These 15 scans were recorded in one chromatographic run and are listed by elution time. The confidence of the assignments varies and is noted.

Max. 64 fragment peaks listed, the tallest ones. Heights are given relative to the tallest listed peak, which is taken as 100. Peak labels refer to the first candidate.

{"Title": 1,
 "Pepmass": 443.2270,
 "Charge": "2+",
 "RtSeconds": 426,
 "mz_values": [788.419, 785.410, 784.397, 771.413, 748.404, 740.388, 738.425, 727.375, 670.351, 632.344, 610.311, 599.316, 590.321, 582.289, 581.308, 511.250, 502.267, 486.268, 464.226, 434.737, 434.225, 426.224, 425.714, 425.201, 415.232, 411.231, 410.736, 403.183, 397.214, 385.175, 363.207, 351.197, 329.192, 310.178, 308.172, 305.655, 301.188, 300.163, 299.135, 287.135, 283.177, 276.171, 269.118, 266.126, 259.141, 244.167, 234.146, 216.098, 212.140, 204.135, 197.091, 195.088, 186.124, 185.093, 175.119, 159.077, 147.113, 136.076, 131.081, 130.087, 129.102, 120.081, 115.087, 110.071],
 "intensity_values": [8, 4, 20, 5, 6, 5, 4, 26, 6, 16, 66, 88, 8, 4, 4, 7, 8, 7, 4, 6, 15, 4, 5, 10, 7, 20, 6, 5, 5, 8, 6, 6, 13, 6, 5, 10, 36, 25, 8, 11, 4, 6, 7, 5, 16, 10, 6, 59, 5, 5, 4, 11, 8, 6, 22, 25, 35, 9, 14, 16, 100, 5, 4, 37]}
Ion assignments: 147.113 (y(1)+), 234.146 (y(2)+), 397.214 (y(3)+), 511.250 (y(4)+), 610.311 (y(5)+), 738.425 (y(6)+), 129.102 (y(1)-H2O+), 130.087 (y(1)-NH3+), 212.140 (b(2)-CH4SO+), 411.231 (p-CH4SO++), 434.225 (p-H2O++), 136.076 (Y immonium)
Assignment: M(ox)KVNYSK - fairly high
Bonds covered: 6 of 6 | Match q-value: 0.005 | From protein: Ferredoxin (MMP0389, Q6M082) | Position in protein: 1-7 | Species: Methanococcus maripaludis

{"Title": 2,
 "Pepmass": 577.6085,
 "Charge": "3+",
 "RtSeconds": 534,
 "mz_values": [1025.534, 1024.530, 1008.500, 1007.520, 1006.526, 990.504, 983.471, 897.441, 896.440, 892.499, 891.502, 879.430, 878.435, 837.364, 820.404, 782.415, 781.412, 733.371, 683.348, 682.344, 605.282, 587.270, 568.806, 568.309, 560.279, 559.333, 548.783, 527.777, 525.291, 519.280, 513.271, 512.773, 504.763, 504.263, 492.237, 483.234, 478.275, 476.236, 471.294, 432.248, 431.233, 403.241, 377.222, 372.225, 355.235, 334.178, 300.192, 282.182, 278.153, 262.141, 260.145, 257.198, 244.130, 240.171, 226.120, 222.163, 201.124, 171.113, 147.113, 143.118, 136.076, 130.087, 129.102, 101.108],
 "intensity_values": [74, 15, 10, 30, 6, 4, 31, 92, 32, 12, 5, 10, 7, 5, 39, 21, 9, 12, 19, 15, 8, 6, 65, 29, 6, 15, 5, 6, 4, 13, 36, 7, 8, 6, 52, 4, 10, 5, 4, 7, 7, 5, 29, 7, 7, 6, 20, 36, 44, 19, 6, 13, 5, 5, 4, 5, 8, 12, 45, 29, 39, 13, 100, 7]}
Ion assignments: none
Assignment: unidentified
Some peaks fit a peptide that may have been co-isolated: KKDVYSGLDK, 2+, precursor 576.82. Ions: 147.113 (y(1)+), 257.198 (b(2)+), 262.141 (y(2)+), 372.225 (b(3)+), 432.248 (y(4)+), 471.294 (b(4)+), 519.280 (y(5)+), 682.344 (y(6)+), 781.412 (y(7)+), 896.440 (y(8)+), 1006.526 (b(9)+), 1024.530 (y(9)+)

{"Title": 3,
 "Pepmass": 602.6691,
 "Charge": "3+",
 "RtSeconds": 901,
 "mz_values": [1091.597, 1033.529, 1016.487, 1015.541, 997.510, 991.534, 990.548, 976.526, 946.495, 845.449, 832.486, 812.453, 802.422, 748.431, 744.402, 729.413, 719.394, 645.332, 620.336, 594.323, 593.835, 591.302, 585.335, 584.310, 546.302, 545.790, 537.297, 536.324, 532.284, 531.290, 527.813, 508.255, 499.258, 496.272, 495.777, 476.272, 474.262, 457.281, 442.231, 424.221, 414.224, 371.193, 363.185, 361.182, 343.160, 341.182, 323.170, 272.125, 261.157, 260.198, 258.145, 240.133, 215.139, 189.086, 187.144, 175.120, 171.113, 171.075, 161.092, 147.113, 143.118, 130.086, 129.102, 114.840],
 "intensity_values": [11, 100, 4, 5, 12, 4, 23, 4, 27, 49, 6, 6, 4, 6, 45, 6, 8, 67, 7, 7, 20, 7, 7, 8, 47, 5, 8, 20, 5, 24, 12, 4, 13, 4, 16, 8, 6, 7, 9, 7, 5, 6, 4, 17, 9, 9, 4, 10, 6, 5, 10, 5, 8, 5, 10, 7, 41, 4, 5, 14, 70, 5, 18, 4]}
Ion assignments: none
Assignment: no confident match
Some peaks fit a peptide that may have been co-isolated: AVSTTVNGIGER, 2+, precursor 602.32. Ions: 171.113 (b(2)+), 175.120 (y(1)+), 258.145 (b(3)+), 361.182 (y(3)+), 531.290 (y(5)+), 645.332 (y(6)+), 744.402 (y(7)+), 845.449 (y(8)+), 946.495 (y(9)+), 1033.529 (y(10)+)

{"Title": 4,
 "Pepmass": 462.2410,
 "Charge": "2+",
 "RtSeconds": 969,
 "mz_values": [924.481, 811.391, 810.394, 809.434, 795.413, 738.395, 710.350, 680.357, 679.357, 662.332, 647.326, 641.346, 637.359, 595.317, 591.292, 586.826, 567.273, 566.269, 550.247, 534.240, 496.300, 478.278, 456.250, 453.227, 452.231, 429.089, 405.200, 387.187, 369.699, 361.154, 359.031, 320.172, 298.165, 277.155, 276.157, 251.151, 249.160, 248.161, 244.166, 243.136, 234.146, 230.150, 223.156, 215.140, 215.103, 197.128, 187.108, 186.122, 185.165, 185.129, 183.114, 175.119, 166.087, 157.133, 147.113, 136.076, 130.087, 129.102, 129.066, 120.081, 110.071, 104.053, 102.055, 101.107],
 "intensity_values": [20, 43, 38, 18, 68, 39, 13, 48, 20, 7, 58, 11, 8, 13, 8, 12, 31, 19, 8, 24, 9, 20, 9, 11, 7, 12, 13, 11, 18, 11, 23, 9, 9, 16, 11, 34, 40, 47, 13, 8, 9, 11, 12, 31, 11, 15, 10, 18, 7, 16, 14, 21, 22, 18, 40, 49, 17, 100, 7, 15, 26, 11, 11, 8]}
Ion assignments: 147.113 (y(1)+), 276.157 (y(2)+), 405.200 (y(3)+), 534.240 (y(4)+), 647.326 (y(5)+), 810.394 (y(6)+), 277.155 (b(2)+), 129.102 (y(1)-H2O+), 130.087 (y(1)-NH3+), 387.187 (y(3)-H2O+), 249.160 (a(2)+), 101.107 (K immonium), 102.055 (E immonium), 136.076 (Y immonium)
Assignment: LYIEEEK - fairly high
Bonds covered: 6 of 6 | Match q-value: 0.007 | From protein: Ferredoxin (MMP0389, Q6M082) | Position in protein: 30-36 | Species: Methanococcus maripaludis
Further peaks fit a co-eluting peptide: KGPYGVFR, 2+, precursor 462.26. Ions: 175.119 (y(1)+), 186.122 (b(2)+), 478.278 (y(4)+), 641.346 (y(5)+), 738.395 (y(6)+), 795.413 (y(7)+)

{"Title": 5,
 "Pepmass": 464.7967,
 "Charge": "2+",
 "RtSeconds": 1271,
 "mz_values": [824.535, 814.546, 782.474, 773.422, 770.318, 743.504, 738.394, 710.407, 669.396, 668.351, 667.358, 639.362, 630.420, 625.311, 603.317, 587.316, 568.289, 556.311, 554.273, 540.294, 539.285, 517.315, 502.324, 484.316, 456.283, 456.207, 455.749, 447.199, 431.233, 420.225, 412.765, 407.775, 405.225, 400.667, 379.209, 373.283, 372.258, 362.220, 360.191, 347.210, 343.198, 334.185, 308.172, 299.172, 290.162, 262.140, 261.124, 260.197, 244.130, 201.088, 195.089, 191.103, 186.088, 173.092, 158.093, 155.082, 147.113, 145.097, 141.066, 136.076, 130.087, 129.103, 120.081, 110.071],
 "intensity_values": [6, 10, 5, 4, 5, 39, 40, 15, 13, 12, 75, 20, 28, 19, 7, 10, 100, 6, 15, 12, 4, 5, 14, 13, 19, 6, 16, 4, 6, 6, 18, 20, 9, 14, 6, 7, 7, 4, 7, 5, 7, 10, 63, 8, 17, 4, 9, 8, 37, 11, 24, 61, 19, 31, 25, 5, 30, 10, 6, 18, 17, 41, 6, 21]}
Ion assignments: 147.113 (y(1)+), 260.197 (y(2)+), 373.283 (y(3)+), 630.420 (y(5)+), 743.504 (y(6)+), 372.258 (y(6)++), 814.546 (y(7)+), 407.775 (y(7)++), 186.088 (b(2)+), 299.172 (b(3)+), 556.311 (b(5)+), 669.396 (b(6)+), 782.474 (b(7)+), 129.103 (y(1)-H2O+), 130.087 (y(1)-NH3+), 539.285 (b(5)-NH3+), 158.093 (a(2)+), 456.283 (p-NH3++), 484.316 (internal IK(ac)SI)
Assignment: NAIK(ac)SILK - medium

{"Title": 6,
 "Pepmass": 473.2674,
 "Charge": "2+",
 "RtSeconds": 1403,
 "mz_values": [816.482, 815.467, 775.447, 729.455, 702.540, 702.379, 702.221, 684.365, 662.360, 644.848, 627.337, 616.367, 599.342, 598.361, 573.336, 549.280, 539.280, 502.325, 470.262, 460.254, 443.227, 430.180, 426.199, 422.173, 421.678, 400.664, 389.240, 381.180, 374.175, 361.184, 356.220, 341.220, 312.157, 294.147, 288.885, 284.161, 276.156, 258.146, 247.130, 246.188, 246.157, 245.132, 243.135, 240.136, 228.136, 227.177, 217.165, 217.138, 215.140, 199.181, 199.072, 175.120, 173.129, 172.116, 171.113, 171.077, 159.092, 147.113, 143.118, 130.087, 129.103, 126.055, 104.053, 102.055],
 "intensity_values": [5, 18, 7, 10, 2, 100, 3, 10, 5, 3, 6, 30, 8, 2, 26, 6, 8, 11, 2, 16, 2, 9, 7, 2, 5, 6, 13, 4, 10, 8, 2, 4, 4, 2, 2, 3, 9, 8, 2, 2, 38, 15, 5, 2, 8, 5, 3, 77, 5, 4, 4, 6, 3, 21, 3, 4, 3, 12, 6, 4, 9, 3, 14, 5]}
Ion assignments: 147.113 (y(1)+), 276.156 (y(2)+), 389.240 (y(3)+), 502.325 (y(4)+), 616.367 (y(5)+), 729.455 (y(6)+), 816.482 (y(7)+), 129.103 (y(1)-H2O+), 130.087 (y(1)-NH3+), 258.146 (y(2)-H2O+), 598.361 (y(5)-H2O+), 599.342 (y(5)-NH3+), 356.220 (y(6)-H2O++), 199.072 (b(2)-H2O+), 312.157 (b(3)-H2O+), 426.199 (b(4)-H2O+), 539.280 (b(5)-H2O+), 102.055 (a(1)+), 341.220 (internal INL), 470.262 (internal NLLE)
Assignment: ESINLLEK - high
Bonds covered: 7 of 7 | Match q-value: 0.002 | From protein: Metallo-beta-lactamase domain-containing protein (MMP0118, Q6M100) | Position in protein: 168-175 | Species: Methanococcus maripaludis
Further peaks fit a co-eluting peptide: MIEIVDAR, 2+, precursor 473.76. Ions: 175.120 (y(1)+), 245.132 (b(2)+), 246.157 (y(2)+), 361.184 (y(3)+), 374.175 (b(3)+), 460.254 (y(4)+), 573.336 (y(5)+), 702.379 (y(6)+), 815.467 (y(7)+)

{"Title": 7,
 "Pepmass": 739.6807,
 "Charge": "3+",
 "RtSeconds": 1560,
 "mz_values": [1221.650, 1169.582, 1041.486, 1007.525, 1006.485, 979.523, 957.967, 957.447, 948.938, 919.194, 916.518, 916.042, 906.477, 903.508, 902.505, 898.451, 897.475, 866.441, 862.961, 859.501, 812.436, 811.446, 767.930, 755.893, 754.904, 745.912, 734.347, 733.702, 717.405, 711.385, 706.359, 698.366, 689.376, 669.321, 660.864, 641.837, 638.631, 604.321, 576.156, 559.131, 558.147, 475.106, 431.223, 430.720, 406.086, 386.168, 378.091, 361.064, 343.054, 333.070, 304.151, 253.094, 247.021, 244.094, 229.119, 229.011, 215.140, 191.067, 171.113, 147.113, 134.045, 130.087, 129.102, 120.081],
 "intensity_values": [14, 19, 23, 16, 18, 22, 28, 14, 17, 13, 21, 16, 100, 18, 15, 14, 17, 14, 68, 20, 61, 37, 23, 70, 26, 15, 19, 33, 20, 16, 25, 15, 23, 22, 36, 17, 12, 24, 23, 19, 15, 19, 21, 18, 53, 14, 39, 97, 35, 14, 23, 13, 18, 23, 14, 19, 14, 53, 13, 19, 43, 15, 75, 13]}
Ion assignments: none
Assignment: no reliable match

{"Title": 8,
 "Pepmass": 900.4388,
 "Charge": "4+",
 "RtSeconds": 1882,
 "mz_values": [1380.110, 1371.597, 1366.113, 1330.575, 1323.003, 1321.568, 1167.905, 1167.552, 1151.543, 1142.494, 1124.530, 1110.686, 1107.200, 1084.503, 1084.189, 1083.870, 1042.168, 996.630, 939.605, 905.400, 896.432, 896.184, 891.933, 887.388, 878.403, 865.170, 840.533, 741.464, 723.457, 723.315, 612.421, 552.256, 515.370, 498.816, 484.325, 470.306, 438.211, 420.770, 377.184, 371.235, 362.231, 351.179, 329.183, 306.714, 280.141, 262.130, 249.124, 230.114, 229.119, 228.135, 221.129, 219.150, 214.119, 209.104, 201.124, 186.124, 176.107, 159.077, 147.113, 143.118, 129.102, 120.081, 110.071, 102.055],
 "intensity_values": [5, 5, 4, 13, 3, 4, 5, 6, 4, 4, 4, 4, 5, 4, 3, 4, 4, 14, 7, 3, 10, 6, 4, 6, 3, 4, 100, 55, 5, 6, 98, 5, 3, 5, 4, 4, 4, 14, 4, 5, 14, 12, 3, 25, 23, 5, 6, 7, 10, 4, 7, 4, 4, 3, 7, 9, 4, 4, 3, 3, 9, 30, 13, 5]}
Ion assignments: none
Assignment: unassigned

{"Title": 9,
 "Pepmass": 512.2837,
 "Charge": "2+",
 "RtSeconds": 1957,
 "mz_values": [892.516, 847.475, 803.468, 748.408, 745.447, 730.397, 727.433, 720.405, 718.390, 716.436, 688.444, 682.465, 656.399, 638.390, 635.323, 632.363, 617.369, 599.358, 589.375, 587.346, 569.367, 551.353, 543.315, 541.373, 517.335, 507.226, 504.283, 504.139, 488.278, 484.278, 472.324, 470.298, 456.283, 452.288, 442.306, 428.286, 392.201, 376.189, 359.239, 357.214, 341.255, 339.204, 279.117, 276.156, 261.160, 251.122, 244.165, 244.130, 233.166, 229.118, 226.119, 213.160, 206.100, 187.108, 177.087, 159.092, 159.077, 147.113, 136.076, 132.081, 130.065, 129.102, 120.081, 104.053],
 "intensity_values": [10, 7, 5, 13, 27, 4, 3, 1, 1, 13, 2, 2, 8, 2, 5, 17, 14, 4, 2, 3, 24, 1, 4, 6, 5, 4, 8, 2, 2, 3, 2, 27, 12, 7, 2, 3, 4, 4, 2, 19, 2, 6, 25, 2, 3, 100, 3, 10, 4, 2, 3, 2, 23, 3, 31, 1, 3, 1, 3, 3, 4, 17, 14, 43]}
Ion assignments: none
Assignment: unknown

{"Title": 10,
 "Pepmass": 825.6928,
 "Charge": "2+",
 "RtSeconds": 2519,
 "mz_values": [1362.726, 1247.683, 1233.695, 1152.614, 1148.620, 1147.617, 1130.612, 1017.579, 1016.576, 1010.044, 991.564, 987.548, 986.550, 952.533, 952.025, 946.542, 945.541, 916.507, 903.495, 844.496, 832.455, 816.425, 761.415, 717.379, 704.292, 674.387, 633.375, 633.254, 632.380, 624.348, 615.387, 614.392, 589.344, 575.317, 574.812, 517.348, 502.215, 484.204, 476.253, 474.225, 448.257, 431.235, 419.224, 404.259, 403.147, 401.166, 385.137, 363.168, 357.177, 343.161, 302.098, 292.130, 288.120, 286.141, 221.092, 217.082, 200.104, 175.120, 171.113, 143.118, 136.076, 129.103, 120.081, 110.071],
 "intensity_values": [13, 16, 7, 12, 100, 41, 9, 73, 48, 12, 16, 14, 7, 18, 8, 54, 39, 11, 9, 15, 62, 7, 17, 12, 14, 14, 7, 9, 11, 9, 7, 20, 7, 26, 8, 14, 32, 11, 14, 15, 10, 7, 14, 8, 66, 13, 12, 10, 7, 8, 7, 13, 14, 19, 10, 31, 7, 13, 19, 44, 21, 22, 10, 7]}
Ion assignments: none
Assignment: no confident match
Some peaks fit a peptide that may have been co-isolated: AVDGIDVSINEKEIFGLVGVSGAGK, 3+, precursor 825.44. Ions: 171.113 (b(2)+), 286.141 (b(3)+), 343.161 (b(4)+), 419.224 (y(5)+), 575.317 (y(7)+), 674.387 (y(8)+)

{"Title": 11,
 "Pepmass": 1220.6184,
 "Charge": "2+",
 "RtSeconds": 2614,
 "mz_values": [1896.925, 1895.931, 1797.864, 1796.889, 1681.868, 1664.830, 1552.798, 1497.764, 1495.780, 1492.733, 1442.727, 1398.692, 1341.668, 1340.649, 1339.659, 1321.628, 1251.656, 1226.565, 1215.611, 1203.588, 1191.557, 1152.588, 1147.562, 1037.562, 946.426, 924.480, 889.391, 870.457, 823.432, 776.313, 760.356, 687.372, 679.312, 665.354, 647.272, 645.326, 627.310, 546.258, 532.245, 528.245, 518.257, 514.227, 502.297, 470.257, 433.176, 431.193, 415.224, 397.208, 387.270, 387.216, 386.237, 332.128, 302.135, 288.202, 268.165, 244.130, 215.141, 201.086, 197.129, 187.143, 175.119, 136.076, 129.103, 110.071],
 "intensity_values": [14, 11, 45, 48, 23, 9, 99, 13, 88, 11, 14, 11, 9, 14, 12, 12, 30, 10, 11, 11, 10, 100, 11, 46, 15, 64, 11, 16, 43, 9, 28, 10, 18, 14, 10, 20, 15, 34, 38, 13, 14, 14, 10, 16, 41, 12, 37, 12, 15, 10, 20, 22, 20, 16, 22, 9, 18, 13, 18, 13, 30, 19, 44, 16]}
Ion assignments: none
Assignment: unassigned
Some peaks fit a peptide that may have been co-isolated: ITAEMVDEGPFVDITGTYDVIR, 2+, precursor 1221.10. Ions: 175.119 (y(1)+), 215.141 (b(2)+), 288.202 (y(2)+), 387.270 (y(3)+), 502.297 (y(4)+), 546.258 (b(5)+), 645.326 (b(6)+), 760.356 (b(7)+), 823.432 (y(7)+), 889.391 (b(8)+), 924.480 (y(8)+), 1037.562 (y(9)+), 1152.588 (y(10)+), 1251.656 (y(11)+), 1495.780 (y(13)+), 1552.798 (y(14)+), 1895.931 (y(17)+)

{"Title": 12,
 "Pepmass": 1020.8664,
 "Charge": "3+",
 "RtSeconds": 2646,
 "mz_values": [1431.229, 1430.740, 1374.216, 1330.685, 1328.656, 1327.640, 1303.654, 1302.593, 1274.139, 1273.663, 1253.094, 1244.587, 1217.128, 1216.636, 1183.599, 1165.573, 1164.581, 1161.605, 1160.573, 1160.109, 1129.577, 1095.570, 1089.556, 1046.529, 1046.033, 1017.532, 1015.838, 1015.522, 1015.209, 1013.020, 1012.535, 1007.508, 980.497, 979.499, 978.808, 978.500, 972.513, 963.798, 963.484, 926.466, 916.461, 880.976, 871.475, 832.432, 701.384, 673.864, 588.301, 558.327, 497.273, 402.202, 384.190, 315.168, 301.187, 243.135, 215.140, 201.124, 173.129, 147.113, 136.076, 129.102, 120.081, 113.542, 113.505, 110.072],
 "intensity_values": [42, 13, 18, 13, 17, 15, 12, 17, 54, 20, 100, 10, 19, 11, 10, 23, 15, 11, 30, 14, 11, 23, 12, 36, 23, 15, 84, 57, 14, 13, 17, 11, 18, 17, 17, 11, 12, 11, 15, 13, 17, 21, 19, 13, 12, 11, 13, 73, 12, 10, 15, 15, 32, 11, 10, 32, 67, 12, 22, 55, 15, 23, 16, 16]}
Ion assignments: none
Assignment: unassigned

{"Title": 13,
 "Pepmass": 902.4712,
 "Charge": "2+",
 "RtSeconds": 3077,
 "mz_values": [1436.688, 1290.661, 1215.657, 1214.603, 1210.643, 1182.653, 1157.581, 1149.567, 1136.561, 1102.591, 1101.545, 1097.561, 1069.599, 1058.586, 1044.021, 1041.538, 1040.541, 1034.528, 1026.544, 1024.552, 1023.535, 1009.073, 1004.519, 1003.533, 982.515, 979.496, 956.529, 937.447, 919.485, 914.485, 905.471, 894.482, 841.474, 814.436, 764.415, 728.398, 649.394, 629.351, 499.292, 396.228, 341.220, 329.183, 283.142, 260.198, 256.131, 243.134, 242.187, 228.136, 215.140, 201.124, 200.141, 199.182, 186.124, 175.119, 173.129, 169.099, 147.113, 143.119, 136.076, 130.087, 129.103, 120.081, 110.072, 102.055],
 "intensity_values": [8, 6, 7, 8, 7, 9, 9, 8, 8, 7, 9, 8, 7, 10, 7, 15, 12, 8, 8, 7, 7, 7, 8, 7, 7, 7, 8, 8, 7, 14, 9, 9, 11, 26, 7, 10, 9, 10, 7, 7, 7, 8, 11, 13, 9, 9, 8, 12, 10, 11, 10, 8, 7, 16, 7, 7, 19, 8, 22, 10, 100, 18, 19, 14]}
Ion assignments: none
Assignment: unassigned

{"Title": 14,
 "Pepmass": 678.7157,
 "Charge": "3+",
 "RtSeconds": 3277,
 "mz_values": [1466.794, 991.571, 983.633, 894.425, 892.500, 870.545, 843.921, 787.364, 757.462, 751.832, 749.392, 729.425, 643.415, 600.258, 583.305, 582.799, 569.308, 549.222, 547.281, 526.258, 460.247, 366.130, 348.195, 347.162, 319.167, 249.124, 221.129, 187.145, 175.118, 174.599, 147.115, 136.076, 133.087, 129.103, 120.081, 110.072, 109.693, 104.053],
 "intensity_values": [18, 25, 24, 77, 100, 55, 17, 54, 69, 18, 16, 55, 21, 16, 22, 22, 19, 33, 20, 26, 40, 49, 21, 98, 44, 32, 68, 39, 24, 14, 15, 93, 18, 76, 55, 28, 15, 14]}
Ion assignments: 175.118 (y(1)+), 643.415 (y(5)+), 757.462 (y(6)+), 870.545 (y(7)+), 983.633 (y(8)+), 526.258 (b(9)++), 582.799 (b(10)++), 110.072 (H immonium), 583.305 (b(10)++ isotope)
Assignment: HDVEKIAEELINILIER - fairly high
Bonds covered: 5 of 16 | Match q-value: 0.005 | From protein: Phosphoribosylformylglycinamidine synthase subunit PurL (purL, Q6M0T9) | Position in protein: 136-152 | Species: Methanococcus maripaludis

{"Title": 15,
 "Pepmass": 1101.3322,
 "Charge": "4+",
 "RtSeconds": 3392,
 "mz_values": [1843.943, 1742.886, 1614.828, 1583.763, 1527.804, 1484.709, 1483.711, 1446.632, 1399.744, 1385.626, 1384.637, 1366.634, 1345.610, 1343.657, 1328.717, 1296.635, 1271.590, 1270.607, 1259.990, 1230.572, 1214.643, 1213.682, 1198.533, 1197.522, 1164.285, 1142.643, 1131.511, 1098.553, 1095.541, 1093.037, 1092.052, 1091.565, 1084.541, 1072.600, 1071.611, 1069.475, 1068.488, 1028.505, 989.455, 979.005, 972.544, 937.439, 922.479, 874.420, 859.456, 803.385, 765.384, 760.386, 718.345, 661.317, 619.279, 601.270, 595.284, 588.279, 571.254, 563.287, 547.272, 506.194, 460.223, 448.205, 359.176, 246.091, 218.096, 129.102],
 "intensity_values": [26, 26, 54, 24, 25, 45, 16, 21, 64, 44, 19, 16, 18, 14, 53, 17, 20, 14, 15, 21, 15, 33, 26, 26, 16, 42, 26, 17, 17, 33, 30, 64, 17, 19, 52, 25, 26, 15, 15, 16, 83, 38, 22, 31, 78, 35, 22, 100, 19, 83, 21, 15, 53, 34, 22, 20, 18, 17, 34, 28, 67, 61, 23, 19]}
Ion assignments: none
Assignment: unknown
Some peaks fit a peptide that may have been co-isolated: NMITGASQADAAVLVVNVDDAK, 2+, precursor 1101.56. Ions: 246.091 (b(2)+), 359.176 (b(3)+), 448.205 (y(4)+), 460.223 (b(4)+), 547.272 (y(5)+), 588.279 (b(6)+), 661.317 (y(6)+), 760.386 (y(7)+), 859.456 (y(8)+), 1071.611 (y(10)+), 1131.511 (b(12)+), 1142.643 (y(11)+), 1213.682 (y(12)+), 1230.572 (b(13)+), 1343.657 (b(14)+), 1399.744 (y(14)+), 1527.804 (y(15)+), 1614.828 (y(16)+), 1742.886 (y(18)+), 1843.943 (y(19)+)

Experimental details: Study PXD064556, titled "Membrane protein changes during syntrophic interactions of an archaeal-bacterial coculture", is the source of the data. The study covers Nitratidesulfovibrio vulgaris str. Hildenborough and Methanococcus maripaludis S2. Digest: trypsin. Run on Orbitrap Exploris 480, fragmented with HCD.